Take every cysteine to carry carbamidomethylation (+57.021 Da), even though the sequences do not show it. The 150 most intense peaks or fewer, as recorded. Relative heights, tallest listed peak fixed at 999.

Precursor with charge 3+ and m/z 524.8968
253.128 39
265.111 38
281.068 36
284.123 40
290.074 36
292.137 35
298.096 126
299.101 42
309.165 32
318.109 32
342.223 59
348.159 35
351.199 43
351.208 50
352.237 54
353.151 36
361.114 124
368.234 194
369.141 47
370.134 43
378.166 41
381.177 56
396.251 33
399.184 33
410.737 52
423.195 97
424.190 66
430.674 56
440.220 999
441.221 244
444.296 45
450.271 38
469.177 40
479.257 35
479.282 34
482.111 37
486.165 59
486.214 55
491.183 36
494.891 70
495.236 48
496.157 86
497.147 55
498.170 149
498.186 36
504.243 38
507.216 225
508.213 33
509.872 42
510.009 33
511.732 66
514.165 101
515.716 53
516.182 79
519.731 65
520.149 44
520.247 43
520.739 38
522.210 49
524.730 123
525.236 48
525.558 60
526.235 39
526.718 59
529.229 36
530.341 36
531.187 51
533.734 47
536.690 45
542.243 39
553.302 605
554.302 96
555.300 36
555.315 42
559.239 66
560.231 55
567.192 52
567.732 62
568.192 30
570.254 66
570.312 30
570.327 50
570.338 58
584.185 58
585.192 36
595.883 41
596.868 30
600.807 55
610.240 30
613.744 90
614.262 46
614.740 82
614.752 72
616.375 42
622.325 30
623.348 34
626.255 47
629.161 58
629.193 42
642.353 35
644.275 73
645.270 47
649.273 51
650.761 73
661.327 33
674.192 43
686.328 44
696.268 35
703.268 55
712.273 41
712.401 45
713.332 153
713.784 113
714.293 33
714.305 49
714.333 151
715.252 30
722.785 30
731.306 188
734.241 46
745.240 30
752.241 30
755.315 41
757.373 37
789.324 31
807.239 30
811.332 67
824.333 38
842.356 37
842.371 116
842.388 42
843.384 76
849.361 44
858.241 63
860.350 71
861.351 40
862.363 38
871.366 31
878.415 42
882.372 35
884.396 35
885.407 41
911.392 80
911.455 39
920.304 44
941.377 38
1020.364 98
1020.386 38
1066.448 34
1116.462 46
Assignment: RAPDICESHCAEK [high]
Error: -8.6 ppm; Explained intensity: 39%; Bonds covered: 9 of 12; Order not shown by the fragments: R1-D4
Fragment ions:
284.123  APD internal
348.159  b(6)-H2O++
361.114  CAE internal
423.195  b(4)-NH3
430.674  y(7)++
440.220  b(4)
441.221  b(4) isotope
498.170  HCAE internal
507.216  y(4)
514.165  CESH internal
533.734  b(9)++
553.302  b(5)
554.302  b(5) isotope
613.744  b(10)++
626.255  y(5)-H2O
644.275  y(5)
649.273  b(11)++
713.332  b(6)
713.784  b(12)++
714.293  b(12)++ isotope
731.306  y(6)
842.388  b(7)
860.350  y(7)
861.351  y(7) isotope
911.392  b(8)-H2O
1020.386  y(8)
1066.448  b(9)

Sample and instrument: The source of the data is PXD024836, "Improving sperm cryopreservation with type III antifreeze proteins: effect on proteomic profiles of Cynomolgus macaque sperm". Digestion of the proteins employed trypsin. The measurements were made on timsTOF Pro.